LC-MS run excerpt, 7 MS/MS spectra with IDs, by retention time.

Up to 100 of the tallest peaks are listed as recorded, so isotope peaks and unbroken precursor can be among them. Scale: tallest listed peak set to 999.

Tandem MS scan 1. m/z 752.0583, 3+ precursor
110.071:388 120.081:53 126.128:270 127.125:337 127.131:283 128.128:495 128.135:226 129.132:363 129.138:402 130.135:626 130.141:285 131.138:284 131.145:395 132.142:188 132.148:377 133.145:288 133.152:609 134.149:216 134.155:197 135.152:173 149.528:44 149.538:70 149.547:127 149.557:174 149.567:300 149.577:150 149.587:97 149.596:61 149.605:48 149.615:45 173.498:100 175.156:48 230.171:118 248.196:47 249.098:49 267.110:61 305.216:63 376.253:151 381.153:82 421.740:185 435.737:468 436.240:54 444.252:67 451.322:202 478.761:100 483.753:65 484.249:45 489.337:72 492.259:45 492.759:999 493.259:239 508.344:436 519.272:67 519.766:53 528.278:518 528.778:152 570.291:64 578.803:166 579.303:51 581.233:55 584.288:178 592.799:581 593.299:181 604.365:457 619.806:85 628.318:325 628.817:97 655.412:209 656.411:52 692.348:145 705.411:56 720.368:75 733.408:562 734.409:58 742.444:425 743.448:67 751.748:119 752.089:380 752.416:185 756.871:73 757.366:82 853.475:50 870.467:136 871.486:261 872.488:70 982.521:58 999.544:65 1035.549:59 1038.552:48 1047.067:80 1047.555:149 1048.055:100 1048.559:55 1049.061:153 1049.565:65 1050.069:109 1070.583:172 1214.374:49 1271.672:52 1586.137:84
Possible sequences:
- (+304.21)-AIDEHNAEAQESFGK(+304.21) | 99%
Mods: a TMTpro tag on the N-terminus and a TMTpro tag on K15 | Intensity explained: 79% | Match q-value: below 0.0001 | Residues the ladder does not order: none
Peak assignments: y1 = 451.322, y2 = 508.344, y3 = 655.412, y4 = 742.444, y5 = 871.486, y6 = 999.544, y7 = 1070.583, b1 = 376.253, b2 = 489.337, b3 = 604.365, b4 = 733.408, b5 = 870.467, b5++ = 435.737, b6++ = 492.759, b7++ = 528.278, b8++ = 592.799, b9++ = 628.318, b10++ = 692.348, b11++ = 756.871, y5-H2O = 853.475, y6-NH3 = 982.521, b6-H2O++ = 483.753, b7-H2O++ = 519.272, b7-NH3++ = 519.766, b8-NH3++ = 584.288, b9-NH3++ = 619.806, a4 = 705.411, int EH-H2O = 249.098, int EH = 267.110, int EHN = 381.153, imm(H) = 110.071, imm(F) = 120.081, tag ion = 305.216, tag reporter = 126.128, tag reporter = 127.125, tag reporter = 127.131, tag reporter = 128.128, tag reporter = 128.135, tag reporter = 129.132, tag reporter = 129.138, tag reporter = 130.135, tag reporter = 130.141, tag reporter = 131.138, tag reporter = 131.145, tag reporter = 132.142, tag reporter = 132.148, tag reporter = 133.145, tag reporter = 133.152, tag reporter = 134.149, tag reporter = 134.155, tag reporter = 135.152, b5++ iso1 = 436.240, b6++ iso1 = 493.259, b7++ iso1 = 528.778, b8++ iso1 = 593.299, b9++ iso1 = 628.817, y3 iso1 = 656.411, b4 iso1 = 734.409, y4 iso1 = 743.448, b11++ iso1 = 757.366, y5 iso1 = 872.488

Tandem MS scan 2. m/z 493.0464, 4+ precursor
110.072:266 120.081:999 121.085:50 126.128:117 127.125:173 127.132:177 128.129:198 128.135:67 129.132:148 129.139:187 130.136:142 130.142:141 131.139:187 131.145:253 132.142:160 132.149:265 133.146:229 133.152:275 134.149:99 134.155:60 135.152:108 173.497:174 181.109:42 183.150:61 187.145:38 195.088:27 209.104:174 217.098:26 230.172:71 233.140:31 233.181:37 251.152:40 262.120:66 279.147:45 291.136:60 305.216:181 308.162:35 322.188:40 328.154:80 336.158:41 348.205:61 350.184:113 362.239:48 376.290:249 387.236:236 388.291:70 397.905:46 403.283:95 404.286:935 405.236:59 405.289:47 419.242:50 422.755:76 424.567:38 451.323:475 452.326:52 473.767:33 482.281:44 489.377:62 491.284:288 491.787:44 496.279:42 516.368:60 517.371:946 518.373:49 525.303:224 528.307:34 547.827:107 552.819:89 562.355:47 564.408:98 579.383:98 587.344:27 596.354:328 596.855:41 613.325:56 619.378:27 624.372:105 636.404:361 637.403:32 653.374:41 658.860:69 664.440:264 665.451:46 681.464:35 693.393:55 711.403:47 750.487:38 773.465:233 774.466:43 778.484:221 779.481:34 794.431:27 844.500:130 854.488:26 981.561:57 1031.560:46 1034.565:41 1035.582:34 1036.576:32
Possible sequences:
- (+304.21)-VLFNPLHAHGQK(+304.21) | 99%
Mods: a TMTpro tag on the N-terminus and a TMTpro tag on K12 | Intensity explained: 82% | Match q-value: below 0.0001 | Residues the ladder does not order: none
Peak assignments: y1 = 451.323, y2 = 579.383, y3 = 636.404, y4 = 773.465, y4++ = 387.236, y5 = 844.500, y5++ = 422.755, y6 = 981.561, y6++ = 491.284, y7++ = 547.827, y8++ = 596.354, y8+++ = 397.905, y9++ = 653.374, b1 = 404.286, b2 = 517.371, b3 = 664.440, b4 = 778.484, y2-NH3 = 562.355, y3-NH3 = 619.378, a1 = 376.290, a2 = 489.377, a4 = 750.487, int HA-CO = 181.109, int HG = 195.088, int HA = 209.104, int LH = 251.152, int FN = 262.120, int LHA = 322.188, int PLH = 348.205, int PLHA = 419.242, int PLHAHG = 613.325, imm(H) = 110.072, imm(F) = 120.081, tag ion = 305.216, tag reporter = 126.128, tag reporter = 127.125, tag reporter = 127.132, tag reporter = 128.129, tag reporter = 128.135, tag reporter = 129.132, tag reporter = 129.139, tag reporter = 130.136, tag reporter = 130.142, tag reporter = 131.139, tag reporter = 131.145, tag reporter = 132.142, tag reporter = 132.149, tag reporter = 133.146, tag reporter = 133.152, tag reporter = 134.149, tag reporter = 134.155, tag reporter = 135.152, imm(F) iso1 = 121.085, b1 iso1 = 405.289, y1 iso1 = 452.326, y6++ iso1 = 491.787, b2 iso1 = 518.373, y8++ iso1 = 596.855, y3 iso1 = 637.403, y4 iso1 = 774.466, b4 iso1 = 779.481

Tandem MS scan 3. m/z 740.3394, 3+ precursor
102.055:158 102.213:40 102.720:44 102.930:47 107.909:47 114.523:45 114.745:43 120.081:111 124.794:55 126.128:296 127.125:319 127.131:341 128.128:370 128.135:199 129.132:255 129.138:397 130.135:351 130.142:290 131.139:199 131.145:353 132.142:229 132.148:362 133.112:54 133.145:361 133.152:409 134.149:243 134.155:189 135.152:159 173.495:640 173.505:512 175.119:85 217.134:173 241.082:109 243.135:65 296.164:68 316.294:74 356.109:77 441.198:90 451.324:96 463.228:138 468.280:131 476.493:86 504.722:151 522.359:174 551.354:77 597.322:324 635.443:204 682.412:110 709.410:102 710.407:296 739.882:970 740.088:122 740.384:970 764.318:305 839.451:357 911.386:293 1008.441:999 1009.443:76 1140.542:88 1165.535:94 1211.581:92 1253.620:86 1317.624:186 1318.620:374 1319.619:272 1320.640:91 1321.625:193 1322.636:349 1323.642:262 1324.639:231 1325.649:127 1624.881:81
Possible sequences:
- (+304.21)-YELEEDGAPFGEDSNSR | 99%
Mods: a TMTpro tag on the N-terminus | Intensity explained: 56% | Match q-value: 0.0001 | Residues the ladder does not order: E5-G7, G11-D13, S14-S16
Peak assignments: y1 = 175.119, y4 = 463.228, y7 = 764.318, y8 = 911.386, y9 = 1008.441, y9++ = 504.722, b1 = 468.280, b2 = 597.322, b3 = 710.407, b4 = 839.451, b7 = 1140.542, b8 = 1211.581, a3 = 682.412, int EL = 243.135, imm(E) = 102.055, imm(F) = 120.081, tag reporter = 126.128, tag reporter = 127.125, tag reporter = 127.131, tag reporter = 128.128, tag reporter = 128.135, tag reporter = 129.132, tag reporter = 129.138, tag reporter = 130.135, tag reporter = 130.142, tag reporter = 131.139, tag reporter = 131.145, tag reporter = 132.142, tag reporter = 132.148, tag reporter = 133.145, tag reporter = 133.152, tag reporter = 134.149, tag reporter = 134.155, tag reporter = 135.152, y9 iso1 = 1009.443

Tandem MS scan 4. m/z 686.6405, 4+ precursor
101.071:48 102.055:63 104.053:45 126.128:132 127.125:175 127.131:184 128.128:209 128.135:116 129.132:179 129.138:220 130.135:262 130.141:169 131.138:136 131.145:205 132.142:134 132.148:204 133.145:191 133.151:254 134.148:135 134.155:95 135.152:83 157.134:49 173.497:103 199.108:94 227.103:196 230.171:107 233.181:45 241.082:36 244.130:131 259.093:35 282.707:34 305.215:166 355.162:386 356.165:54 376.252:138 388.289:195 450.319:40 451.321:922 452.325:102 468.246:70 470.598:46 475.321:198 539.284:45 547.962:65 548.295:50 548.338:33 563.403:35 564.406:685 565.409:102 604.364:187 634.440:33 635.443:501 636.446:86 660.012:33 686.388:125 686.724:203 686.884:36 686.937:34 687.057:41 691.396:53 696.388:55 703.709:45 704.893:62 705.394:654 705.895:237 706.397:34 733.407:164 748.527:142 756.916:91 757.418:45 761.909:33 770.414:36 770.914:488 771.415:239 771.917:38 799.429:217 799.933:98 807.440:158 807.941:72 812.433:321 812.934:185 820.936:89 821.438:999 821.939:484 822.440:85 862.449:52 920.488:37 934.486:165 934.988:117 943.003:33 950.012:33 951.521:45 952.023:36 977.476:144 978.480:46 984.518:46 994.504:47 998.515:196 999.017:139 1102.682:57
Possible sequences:
- (+304.21)-AVEEEDK(+304.21)MTPEQLAIK(+304.21) | 99%
Mods: a TMTpro tag on the N-terminus, a TMTpro tag on K7 and a TMTpro tag on K16 | Intensity explained: 83% | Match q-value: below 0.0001 | Residues the ladder does not order: P10-E11
Peak assignments: y1 = 451.321, y2 = 564.406, y2++ = 282.707, y3 = 635.443, y4 = 748.527, y7 = 1102.682, b1 = 376.252, b2 = 475.321, b3 = 604.364, b4 = 733.407, b5 = 862.449, b6 = 977.476, b7++ = 705.394, b8++ = 770.914, b9++ = 821.438, b11++ = 934.486, b12++ = 998.515, b7-H2O++ = 696.388, b8-H2O++ = 761.909, b9-H2O++ = 812.433, int TP = 199.108, int PE = 227.103, int EE-H2O = 241.082, int EE = 259.093, int PEQ = 355.162, int PEQL = 468.246, int PEQLA = 539.284, int DK(+304.21) = 548.338, imm(Q) = 101.071, imm(E) = 102.055, imm(M) = 104.053, tag ion = 305.215, tag reporter = 126.128, tag reporter = 127.125, tag reporter = 127.131, tag reporter = 128.128, tag reporter = 128.135, tag reporter = 129.132, tag reporter = 129.138, tag reporter = 130.135, tag reporter = 130.141, tag reporter = 131.138, tag reporter = 131.145, tag reporter = 132.142, tag reporter = 132.148, tag reporter = 133.145, tag reporter = 133.151, tag reporter = 134.148, tag reporter = 134.155, tag reporter = 135.152, int PEQ iso1 = 356.165, y1 iso1 = 452.325, y2 iso1 = 565.409, y3 iso1 = 636.446, b7++ iso1 = 705.895, b7++ iso2 = 706.397, b8++ iso1 = 771.415, b8++ iso2 = 771.917, b9-H2O++ iso1 = 812.934, b9++ iso1 = 821.939, b9++ iso2 = 822.440, b11++ iso1 = 934.988, b6 iso1 = 978.480, b12++ iso1 = 999.017

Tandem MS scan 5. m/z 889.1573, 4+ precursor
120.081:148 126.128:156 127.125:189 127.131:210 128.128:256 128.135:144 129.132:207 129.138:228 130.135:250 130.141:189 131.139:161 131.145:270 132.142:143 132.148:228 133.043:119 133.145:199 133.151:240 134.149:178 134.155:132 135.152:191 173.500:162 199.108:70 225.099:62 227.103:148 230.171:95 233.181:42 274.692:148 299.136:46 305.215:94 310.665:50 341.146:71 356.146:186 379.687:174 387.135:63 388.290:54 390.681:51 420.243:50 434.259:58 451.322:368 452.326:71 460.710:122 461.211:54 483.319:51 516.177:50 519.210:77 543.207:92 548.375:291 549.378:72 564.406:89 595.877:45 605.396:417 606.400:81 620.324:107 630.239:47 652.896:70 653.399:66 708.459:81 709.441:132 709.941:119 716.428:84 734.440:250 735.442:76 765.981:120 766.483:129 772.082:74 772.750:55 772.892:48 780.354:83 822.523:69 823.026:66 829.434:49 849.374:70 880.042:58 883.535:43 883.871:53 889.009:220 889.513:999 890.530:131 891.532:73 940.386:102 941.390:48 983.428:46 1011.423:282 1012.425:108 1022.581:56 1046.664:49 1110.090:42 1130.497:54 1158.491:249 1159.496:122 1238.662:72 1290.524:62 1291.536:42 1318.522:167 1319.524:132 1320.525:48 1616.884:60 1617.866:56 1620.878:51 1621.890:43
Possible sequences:
- (+304.21)-EGEC(+57.02)C(+57.02)AFC(+57.02)PEEYVSPNSEDVGVEGPK(+304.21) | 99%
Mods: a TMTpro tag on the N-terminus, carbamidomethylation on C4, carbamidomethylation on C5, carbamidomethylation on C8 and a TMTpro tag on K26 | Intensity explained: 64% | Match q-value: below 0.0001 | Residues the ladder does not order: G2-E3, P9-V22
Peak assignments: y1 = 451.322, y2 = 548.375, y2++ = 274.692, y3 = 605.396, y4 = 734.440, b1 = 434.259, b3 = 620.324, b4 = 780.354, b5 = 940.386, b6 = 1011.423, b7 = 1158.491, b8 = 1318.522, y4-H2O = 716.428, a6 = 983.428, a7 = 1130.497, a8 = 1290.524, int SPN = 299.136, int PEE = 356.146, int C(+57.02)PE = 387.135, int C(+57.02)PEE = 516.177, int PEEY = 519.210, int PNSED = 543.207, imm(F) = 120.081, imm(C(cam)) = 133.043, tag ion = 305.215, tag reporter = 126.128, tag reporter = 127.125, tag reporter = 127.131, tag reporter = 128.128, tag reporter = 128.135, tag reporter = 129.132, tag reporter = 129.138, tag reporter = 130.135, tag reporter = 130.141, tag reporter = 131.139, tag reporter = 131.145, tag reporter = 132.142, tag reporter = 132.148, tag reporter = 133.145, tag reporter = 133.151, tag reporter = 134.149, tag reporter = 134.155, tag reporter = 135.152, y1 iso1 = 452.326, y2 iso1 = 549.378, y3 iso1 = 606.400, y4 iso1 = 735.442, b5 iso1 = 941.390, b6 iso1 = 1012.425, b7 iso1 = 1159.496, a8 iso1 = 1291.536, b8 iso1 = 1319.524, b8 iso2 = 1320.525

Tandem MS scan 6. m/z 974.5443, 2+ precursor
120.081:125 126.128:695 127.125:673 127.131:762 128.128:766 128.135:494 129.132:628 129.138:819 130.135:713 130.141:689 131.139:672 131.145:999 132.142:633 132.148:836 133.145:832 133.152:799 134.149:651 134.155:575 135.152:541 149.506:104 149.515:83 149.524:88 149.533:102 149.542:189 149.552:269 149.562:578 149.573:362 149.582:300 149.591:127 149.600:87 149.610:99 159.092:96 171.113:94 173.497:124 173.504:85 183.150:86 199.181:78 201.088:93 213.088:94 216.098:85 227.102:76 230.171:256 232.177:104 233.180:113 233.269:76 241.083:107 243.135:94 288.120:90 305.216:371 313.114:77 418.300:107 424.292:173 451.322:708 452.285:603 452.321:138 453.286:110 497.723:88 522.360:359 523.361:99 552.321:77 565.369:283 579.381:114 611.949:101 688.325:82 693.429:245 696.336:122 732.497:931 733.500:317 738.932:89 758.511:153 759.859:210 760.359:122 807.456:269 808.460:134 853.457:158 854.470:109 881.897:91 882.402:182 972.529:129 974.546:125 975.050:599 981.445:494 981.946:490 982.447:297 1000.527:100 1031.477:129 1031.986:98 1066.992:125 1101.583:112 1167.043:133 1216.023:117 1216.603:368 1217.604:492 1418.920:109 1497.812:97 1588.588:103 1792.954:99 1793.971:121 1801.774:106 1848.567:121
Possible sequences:
- (+304.21)-FLQC(+57.02)FTDPLAK(+304.21) | 99%
Mods: a TMTpro tag on the N-terminus, carbamidomethylation on C4 and a TMTpro tag on K11 | Intensity explained: 66% | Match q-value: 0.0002 | Residues the ladder does not order: P8-L9
Peak assignments: y1 = 451.322, y2 = 522.360, y4 = 732.497, b1 = 452.285, b2 = 565.369, b3 = 693.429, b4 = 853.457, b5 = 1000.527, b6 = 1101.583, b7 = 1216.603, a1 = 424.292, a5 = 972.529, precursor++ = 974.546, imm(F) = 120.081, tag ion = 305.216, tag reporter = 126.128, tag reporter = 127.125, tag reporter = 127.131, tag reporter = 128.128, tag reporter = 128.135, tag reporter = 129.132, tag reporter = 129.138, tag reporter = 130.135, tag reporter = 130.141, tag reporter = 131.139, tag reporter = 131.145, tag reporter = 132.142, tag reporter = 132.148, tag reporter = 133.145, tag reporter = 133.152, tag reporter = 134.149, tag reporter = 134.155, tag reporter = 135.152, y1 iso1 = 452.321, b1 iso1 = 453.286, y2 iso1 = 523.361, y4 iso1 = 733.500, b7 iso1 = 1217.604

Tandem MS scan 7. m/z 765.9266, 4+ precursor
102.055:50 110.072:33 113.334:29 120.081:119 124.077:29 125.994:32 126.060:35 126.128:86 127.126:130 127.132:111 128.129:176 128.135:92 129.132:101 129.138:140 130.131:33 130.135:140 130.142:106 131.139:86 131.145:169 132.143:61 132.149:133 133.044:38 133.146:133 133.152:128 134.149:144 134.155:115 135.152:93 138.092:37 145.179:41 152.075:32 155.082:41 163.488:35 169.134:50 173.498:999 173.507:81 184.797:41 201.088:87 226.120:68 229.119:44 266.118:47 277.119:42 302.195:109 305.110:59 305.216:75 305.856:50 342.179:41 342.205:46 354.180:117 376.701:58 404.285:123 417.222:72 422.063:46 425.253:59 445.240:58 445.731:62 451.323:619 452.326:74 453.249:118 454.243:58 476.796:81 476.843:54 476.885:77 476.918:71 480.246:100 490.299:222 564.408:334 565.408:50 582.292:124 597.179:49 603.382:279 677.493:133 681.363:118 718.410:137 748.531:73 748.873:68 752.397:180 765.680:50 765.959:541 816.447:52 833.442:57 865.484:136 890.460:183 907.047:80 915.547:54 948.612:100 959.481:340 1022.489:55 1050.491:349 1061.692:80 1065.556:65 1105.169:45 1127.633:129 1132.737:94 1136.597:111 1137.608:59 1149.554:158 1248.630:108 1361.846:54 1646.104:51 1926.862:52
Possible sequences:
- (+304.21)-NAIDDGC(+57.02)VVPGAGAVEVALAEALIK(+304.21) | 99%
Mods: a TMTpro tag on the N-terminus, carbamidomethylation on C7 and a TMTpro tag on K25 | Intensity explained: 52% | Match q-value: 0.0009 | Residues the ladder does not order: N1-A2, P10-V17, A20-E21
Peak assignments: y1 = 451.323, y2 = 564.408, y3 = 677.493, y4 = 748.531, y6 = 948.612, y7 = 1061.692, y8 = 1132.737, y16++ = 907.047, b2 = 490.299, b3 = 603.382, b4 = 718.410, b5 = 833.442, b6 = 890.460, b7 = 1050.491, b8 = 1149.554, b9 = 1248.630, int PGA = 226.120, int PGAGA = 354.180, int PGAGAV = 453.249, imm(E) = 102.055, imm(C(cam)) = 133.044, tag ion = 305.216, tag reporter = 126.128, tag reporter = 127.126, tag reporter = 127.132, tag reporter = 128.129, tag reporter = 128.135, tag reporter = 129.132, tag reporter = 129.138, tag reporter = 130.131, tag reporter = 130.135, tag reporter = 130.142, tag reporter = 131.139, tag reporter = 131.145, tag reporter = 132.143, tag reporter = 132.149, tag reporter = 133.146, tag reporter = 133.152, tag reporter = 134.149, tag reporter = 134.155, tag reporter = 135.152, y1 iso1 = 452.326, y2 iso1 = 565.408

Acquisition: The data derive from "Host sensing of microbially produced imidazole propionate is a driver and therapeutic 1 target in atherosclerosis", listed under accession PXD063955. Sample species: Mus musculus. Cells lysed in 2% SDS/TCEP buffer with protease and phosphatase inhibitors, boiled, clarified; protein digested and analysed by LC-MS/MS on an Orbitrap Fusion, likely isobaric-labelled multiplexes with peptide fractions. Enzyme: trypsin. For these measurements the instrument was Orbitrap Fusion and fragmentation was done by HCD.